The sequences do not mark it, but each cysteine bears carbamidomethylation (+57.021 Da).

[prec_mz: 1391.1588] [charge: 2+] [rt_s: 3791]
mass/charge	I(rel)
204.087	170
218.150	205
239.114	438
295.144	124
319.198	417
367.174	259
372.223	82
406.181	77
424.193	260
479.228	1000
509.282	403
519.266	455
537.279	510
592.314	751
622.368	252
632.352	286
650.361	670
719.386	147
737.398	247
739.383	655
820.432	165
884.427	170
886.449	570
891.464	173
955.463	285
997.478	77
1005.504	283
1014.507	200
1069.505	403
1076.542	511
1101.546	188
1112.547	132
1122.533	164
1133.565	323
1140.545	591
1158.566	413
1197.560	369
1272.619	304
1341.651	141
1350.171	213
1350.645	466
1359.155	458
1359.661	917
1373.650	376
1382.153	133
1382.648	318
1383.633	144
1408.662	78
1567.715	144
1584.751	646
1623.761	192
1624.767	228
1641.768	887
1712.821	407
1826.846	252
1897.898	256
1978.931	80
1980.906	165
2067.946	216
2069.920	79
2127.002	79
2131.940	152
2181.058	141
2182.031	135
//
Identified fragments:
- 218.150: y2 +AK
- 319.198: y3 +T
- 479.228: y4 +C
- 592.314: y5 +L
- 739.383: y6 +F
- 886.449: y7 +F
- 1014.507: y8 +Q
- 1101.546: y9 +S
- 1158.566: y10 +G
- 1272.619: y11 +N
- 1373.650: y12 +T
- 1584.751: y14 +PN
- 1641.768: y15 +G
- 1712.821: y16 +A
- 1826.846: y17 +N
- 1897.898: y18 +A
- 2131.940: y20 +SM(ox)
- 239.114: b2 +HT
- 367.174: b4 +GA
- 424.193: b5 +G
- 537.279: b6 +I
- 650.361: b7 +L
- 737.398: b8 +S
- 884.427: b9 +M(ox)
- 955.463: b10 +A
- 1069.505: b11 +N
- 1140.545: b12 +A
- 1197.560: b13 +G
- 1408.662: b15 +PN
- 1623.761: b17 +TN
- 997.478: y8-NH3
- 1567.715: y14-NH3
- 1624.767: y15-NH3
- 2067.946: y20-CH4SO
- 406.181: b5-H2O
- 519.266: b6-H2O
- 632.352: b7-H2O
- 719.386: b8-H2O
- 820.432: b9-CH4SO
- 891.464: b10-CH4SO
- 1005.504: b11-CH4SO
- 1076.542: b12-CH4SO
- 1122.533: b12-H2O
- 1133.565: b13-CH4SO
- 1978.931: b21-CH4SO
- 509.282: a6
- 622.368: a7
- 1112.547: a12
- 1359.155: prec-CH4SO(2+)
- 1382.153: prec-H2O(2+)
- 1382.648: prec-NH3(2+)
- 295.144: internal FF
- 1359.661: prec-CH4SO(2+) iso1
Match: HTGAGILSM(ox)ANAGPNTNGSQFFLCTAK
How sure: 0.99
PTMs: oxidation on M9 | Calculated mass: 2780.3010 Da | Error: +0.7 ppm | Bonds covered: 22 of 26 | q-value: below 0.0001 | Neutral mass: 2780.303 Da

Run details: The sample analysed here came from Dreissena polymorpha. Peptides were produced with trypsin as the protease. Instrument | Q Exactive.